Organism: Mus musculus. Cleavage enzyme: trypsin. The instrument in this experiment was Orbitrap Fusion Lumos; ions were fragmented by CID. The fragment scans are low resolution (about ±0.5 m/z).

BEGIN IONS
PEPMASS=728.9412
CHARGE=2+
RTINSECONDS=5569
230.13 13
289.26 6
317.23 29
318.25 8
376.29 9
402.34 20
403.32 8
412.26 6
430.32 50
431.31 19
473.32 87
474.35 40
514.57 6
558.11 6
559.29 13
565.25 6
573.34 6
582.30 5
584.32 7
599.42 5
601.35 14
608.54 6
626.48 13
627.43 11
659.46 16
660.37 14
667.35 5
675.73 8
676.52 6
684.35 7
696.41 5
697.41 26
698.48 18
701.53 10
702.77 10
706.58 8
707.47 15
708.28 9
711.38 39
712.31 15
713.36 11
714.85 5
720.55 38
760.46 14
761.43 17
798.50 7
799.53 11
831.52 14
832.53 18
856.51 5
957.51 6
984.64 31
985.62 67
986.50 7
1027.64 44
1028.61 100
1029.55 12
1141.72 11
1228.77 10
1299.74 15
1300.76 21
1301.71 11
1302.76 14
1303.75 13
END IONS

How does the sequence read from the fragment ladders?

The precursor m/z of 728.9412 at charge 2+ translates to a neutral mass of 1455.868 Da.

y ladder, read from the C-terminal end, beginning with water plus a proton (19.018):
y1 376.29: +357.27 = K(+229.16)
y2 473.32: +97.03 = P
y(n) 659.46: +186.14 = a mass that would fit W, or A + D, or E + G, or S + V
y(n) 760.46: +101.00 = T
y(n) 831.52: +71.06 = A
y(n) 1027.64: +196.12 = a mass that would fit P + V
What is left from the last y ion to MH+: 429.24 = a mass that would fit A + E, or L/I + S, or T + V, after taking off the terminal +229.16

Stepping through the b ions from the N-terminus, beginning from a proton (1.007):
b1 317.23: +316.22 = S with the terminal +229.16
b2 430.32: +113.09 = L/I
b4 626.48: +196.16 = a mass that would fit P + V
b5 697.41: +70.93 = A
b6 798.50: +101.09 = T
b(n) 984.64: +186.14 = a mass that would fit W, or A + D, or E + G, or S + V
Last b ion to whole peptide (MH+, less water): 454.22 = a mass that would fit K(+229.16) + P

That gives (tmt)-SL<196.16>AT<186.14>PK(tmt); these steps do not settle the rest. Read L as L or I.

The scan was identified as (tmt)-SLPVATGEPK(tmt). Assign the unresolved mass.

- PV: calculated 196.121, observed 196.16
- GE: calculated 186.064, observed 186.14
Its calculated mass is 1455.870 Da, and the precursor gives 1455.868.

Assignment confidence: near certain
Identified fragments:
* 289.26 = a1
* 317.23 = b1
* 376.29 = y1
* 402.34 = a2
* 412.26 = b2-H2O
* 430.32 = b2
* 431.31 = b2 isotope
* 473.32 = y2
* 514.57 = y8 2+
* 584.32 = y3-H2O
* 608.54 = b4-H2O
* 626.48 = b4
* 659.46 = y4
* 697.41 = b5
* 760.46 = y5
* 798.50 = b6
* 831.52 = y6
* 984.64 = b8
* 1027.64 = y8